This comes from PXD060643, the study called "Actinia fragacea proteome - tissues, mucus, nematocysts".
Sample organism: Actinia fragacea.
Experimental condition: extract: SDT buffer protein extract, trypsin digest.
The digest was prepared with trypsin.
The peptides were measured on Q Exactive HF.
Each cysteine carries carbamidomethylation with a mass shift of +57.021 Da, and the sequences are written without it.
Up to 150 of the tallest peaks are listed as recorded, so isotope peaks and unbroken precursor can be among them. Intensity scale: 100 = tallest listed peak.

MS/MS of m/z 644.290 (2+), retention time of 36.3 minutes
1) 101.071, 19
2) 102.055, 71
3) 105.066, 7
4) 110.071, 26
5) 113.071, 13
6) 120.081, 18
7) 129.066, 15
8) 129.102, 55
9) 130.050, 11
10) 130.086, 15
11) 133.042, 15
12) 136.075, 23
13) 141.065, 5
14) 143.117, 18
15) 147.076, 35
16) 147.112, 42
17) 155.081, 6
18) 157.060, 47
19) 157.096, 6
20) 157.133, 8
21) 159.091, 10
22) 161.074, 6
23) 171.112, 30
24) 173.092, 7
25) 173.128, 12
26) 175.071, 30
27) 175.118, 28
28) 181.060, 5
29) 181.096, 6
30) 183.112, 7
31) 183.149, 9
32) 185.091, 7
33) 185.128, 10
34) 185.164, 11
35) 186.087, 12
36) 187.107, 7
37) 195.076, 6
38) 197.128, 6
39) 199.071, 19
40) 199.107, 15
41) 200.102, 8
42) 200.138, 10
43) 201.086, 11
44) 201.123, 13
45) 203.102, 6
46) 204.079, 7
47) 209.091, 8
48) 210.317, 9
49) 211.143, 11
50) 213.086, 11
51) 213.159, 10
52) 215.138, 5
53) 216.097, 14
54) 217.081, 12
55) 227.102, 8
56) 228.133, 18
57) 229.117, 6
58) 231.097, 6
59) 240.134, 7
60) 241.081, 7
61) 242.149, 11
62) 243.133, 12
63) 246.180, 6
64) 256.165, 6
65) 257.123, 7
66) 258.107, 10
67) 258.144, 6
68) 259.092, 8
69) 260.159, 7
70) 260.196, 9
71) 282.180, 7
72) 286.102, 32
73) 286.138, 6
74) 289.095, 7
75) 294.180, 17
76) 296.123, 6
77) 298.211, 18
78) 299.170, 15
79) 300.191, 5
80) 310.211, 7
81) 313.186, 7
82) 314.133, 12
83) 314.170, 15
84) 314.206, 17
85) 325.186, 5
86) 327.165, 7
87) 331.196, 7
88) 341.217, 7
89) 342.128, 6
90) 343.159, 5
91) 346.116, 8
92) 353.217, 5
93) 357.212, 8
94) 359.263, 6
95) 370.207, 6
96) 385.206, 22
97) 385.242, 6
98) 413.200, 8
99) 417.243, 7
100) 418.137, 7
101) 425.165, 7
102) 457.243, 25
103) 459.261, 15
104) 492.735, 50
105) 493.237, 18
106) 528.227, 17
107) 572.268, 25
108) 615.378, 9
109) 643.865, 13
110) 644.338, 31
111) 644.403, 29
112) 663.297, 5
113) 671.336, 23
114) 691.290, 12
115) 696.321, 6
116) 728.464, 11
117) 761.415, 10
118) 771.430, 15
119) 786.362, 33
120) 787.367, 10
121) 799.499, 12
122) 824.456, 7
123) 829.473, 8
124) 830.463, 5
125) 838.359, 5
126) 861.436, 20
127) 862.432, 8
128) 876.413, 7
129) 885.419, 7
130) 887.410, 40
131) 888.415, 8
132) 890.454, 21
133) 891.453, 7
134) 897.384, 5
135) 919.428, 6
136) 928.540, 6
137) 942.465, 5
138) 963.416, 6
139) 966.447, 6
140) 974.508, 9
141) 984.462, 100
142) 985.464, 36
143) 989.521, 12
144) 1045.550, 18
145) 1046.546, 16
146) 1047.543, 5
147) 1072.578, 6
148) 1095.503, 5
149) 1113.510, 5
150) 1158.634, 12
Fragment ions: 147.112 (y1), 294.180 (y2), 457.243 (y3), 572.268 (y4), 671.336 (y5), 786.362 (y6), 887.410 (y7), 984.462 (y8), 492.735 (y8++), 1113.510 (y9), 175.071 (b2), 129.102 (y1-H2O), 130.086 (y1-NH3), 327.165 (y5-H2O++), 966.447 (y8-H2O), 1095.503 (y9-H2O), 157.060 (b2-H2O), 286.102 (b3-H2O), 147.076 (a2), 296.123 (internal SEP-H2O), 314.133 (internal SEP), 413.200 (internal PTDV), 528.227 (internal PTDVD), 691.290 (internal PTDVDY), 102.055 (imm. E), 120.081 (imm. F), 136.075 (imm. Y), 493.237 (y8++ isotope), 787.367 (y6 isotope), 888.415 (y7 isotope), 985.464 (y8 isotope)
Sequences that fit:
1) SSEPTDVDYFK (almost certain)
Molecular formula: C57H82N12O22; Theoretical neutral mass: 1286.5667 Da; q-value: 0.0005; From protein: Xylose isomerase (LOC116290900, A0A6P8HMK7); Observed mass: 1286.565 Da; Residues the ladder does not order: none